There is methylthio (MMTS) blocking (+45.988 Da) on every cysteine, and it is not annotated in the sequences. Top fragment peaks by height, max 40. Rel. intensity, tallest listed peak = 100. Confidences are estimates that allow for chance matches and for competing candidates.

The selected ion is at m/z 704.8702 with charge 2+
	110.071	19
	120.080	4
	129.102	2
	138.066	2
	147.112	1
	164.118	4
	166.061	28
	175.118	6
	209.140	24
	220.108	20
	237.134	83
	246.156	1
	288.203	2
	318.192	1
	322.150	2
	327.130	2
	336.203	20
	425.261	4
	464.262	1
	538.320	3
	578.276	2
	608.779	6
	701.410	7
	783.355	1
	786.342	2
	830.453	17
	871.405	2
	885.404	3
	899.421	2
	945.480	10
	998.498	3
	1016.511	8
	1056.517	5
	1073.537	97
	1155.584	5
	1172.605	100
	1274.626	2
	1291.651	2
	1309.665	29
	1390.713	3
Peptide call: VHVGADEYLHLR, 99%
Formula: C63H97N19O18; Calculated monoisotopic mass: 1407.7259 Da; Precursor error: -0.0 ppm; Bonds covered: 10 of 11; Order not shown by the fragments: Y8-L9
Peak labels:
- imm(H), 110.071
- y1, 175.118
- a2, 209.140
- b2, 237.134
- y2, 288.203
- b3-H2O, 318.192
- b3, 336.203
- y3, 425.261
- b5, 464.262
- y5, 701.410
- y6, 830.453
- y7, 945.480
- y8-H2O, 998.498
- y8, 1016.511
- y9-NH3, 1056.517
- y9, 1073.537
- y10-NH3, 1155.584
- y10, 1172.605
- y11-H2O, 1291.651
- y11, 1309.665

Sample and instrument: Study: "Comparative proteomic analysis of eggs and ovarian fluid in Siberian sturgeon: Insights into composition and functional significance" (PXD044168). This sample is of Acipenser baerii origin. The enzyme used for digestion was trypsin. Spectrometer: Orbitrap Exploris 480.